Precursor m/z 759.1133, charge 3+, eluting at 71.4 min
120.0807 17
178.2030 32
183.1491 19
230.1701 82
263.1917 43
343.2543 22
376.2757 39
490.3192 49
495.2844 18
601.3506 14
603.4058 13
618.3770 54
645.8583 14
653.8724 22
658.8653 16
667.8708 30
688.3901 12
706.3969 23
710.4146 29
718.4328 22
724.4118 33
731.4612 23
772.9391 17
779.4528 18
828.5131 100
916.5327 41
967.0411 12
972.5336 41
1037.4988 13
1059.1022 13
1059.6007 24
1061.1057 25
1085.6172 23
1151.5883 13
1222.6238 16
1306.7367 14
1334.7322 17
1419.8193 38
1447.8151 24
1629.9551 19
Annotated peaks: y1 +K(tmt) = 376.2757, y3 +QN = 618.3770, y4 +I = 731.4612, y5 +P = 828.5131, y11^2+ = 779.4528, y14^2+ +FLD = 967.0411, b1 +(tmt)-L = 343.2543, b2 +F = 490.3192, b3 +L = 603.4058, b4 +D = 718.4328, b6^2+ +RD = 495.2844, b9 +LMT = 1334.7322, b9^2+ = 667.8708, b10 +L = 1447.8151, b10^2+ = 724.4118, b11^2+ +P = 772.9391, y3-17 = 601.3506, b6-17 = 972.5336, b7-17 = 1085.6172, b9-18^2+ = 658.8653, a9 = 1306.7367, a10 = 1419.8193, Imm-F = 120.0807, whole tag = 230.1701
Interpretation: (tmt)-LFLDRDLMTLPIQNK(tmt) (prob. 99%)
Elemental formula: C98[13C]8H177N23[15N]2O27S | Theoretical neutral mass: 2274.3176 Da | Explained intensity: 67% | Taxon: Mus musculus | Residues whose order the peaks leave open: R5-D6, L7-T9, Q13-N14

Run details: The specimen is from Mus musculus. Recorded for this sample: run type: fraction series; material: liver; genotype: Hlcs floxed; time: 24 h fasted; tmt mix: eGFP-injected control and iCre-injected Hlcs liver knockout; fraction: 24. The sample was digested using trypsin. How were the spectra acquired? On Orbitrap Fusion Lumos, using HCD.